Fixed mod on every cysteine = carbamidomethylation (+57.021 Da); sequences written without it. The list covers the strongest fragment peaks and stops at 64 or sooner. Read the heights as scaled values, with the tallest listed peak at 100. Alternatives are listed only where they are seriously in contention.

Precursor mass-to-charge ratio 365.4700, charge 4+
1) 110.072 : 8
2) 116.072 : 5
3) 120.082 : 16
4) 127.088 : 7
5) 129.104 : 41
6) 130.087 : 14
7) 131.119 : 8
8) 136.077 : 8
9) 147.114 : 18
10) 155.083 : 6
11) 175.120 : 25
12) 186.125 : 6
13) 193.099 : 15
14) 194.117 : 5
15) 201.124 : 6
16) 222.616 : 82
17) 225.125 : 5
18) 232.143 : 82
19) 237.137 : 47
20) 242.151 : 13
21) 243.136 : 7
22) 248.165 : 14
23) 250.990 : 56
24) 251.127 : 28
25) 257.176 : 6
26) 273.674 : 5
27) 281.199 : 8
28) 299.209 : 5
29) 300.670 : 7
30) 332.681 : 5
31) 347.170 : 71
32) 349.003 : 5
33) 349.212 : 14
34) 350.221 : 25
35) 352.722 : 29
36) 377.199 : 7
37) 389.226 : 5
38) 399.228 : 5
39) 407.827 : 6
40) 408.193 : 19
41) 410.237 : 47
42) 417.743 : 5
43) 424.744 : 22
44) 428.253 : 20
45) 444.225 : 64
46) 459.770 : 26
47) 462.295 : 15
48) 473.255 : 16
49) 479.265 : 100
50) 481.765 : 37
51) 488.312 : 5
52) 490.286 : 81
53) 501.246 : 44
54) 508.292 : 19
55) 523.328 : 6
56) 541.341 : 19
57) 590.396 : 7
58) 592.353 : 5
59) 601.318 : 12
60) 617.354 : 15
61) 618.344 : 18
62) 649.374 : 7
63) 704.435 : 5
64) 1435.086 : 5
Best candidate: GKLELVDNKITTK
Confidence in the match: 0.99
PTMs: none
Molecular formula: C64H115N17O21
Organism: Homo sapiens
Observed mass: 1457.851 Da
Explained peaks:
mz,ion
147.114,y1
248.165,y2
349.212,y3
462.295,y4
590.396,y5
704.435,y6
352.722,y6^2
410.237,y7^2
459.770,y8^2
186.125,b2
299.209,b3
428.253,b4
541.341,b5
129.104,y1-H2O
130.087,y1-NH3
116.072,y2-NH3^2
281.199,b3-H2O
523.328,b5-H2O
490.286,b9-H2O^2

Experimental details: The sample was prepared from Homo sapiens. Proteins were subjected to digestion with trypsin. Fragmentation by HCD.